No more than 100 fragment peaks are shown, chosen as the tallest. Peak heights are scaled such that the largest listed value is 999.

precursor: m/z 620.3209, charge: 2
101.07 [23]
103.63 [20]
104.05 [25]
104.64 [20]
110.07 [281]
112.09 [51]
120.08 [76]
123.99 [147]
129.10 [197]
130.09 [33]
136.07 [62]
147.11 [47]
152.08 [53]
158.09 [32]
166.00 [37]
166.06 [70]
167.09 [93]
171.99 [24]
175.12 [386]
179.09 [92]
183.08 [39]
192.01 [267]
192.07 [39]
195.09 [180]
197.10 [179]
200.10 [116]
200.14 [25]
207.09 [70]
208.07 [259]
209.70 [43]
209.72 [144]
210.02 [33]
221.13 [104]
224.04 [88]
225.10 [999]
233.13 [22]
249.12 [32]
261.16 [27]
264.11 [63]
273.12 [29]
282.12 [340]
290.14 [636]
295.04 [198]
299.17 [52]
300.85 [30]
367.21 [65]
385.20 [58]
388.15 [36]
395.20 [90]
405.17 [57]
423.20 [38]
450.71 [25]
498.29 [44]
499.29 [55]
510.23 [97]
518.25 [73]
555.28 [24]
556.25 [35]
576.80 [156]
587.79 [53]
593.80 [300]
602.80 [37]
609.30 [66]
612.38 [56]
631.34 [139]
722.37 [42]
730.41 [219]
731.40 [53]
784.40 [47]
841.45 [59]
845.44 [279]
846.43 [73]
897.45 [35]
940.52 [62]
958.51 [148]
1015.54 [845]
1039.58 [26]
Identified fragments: immonium H = 110.07 | immonium R-NH3 = 112.09 | y(1)-NH3 = 158.09 | int(HG-CO) = 167.09 | y(1) = 175.12 | int(HG) = 195.09 | a(2) = 197.10 | b(2)-H2O = 207.09 | b(2) = 225.10 | b(3)-H2O = 264.11 | y(2)-NH3 = 273.12 | b(3) = 282.12 | y(2) = 290.14 | a(4) = 367.21 | int(GIDV) = 385.20 | y(3)-NH3 = 388.15 | b(4) = 395.20 | y(3) = 405.17 | int(HGID) = 423.20 | b(5) = 510.23 | y(4) = 518.25 | y(10)++ = 576.80 | b(6) = 609.30 | y(5) = 631.34 | b(7) = 722.37 | y(6) = 730.41 | y(7) = 845.44 | y(8) = 958.51 | y(9) = 1015.54
Match: SHGIDVILDDR
Match probability: 99%
Other contenders: none
PTMs: none
Formula: C52H86N16O19
Theoretical neutral mass: 1238.6255 Da
Intensity explained: 63%
Bond coverage: 10 of 10
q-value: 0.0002
Measured neutral mass: 1238.627 Da
Residues the ladder does not order: none

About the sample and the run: The proteins had been digested by trypsin. Instrument: Q Exactive HF.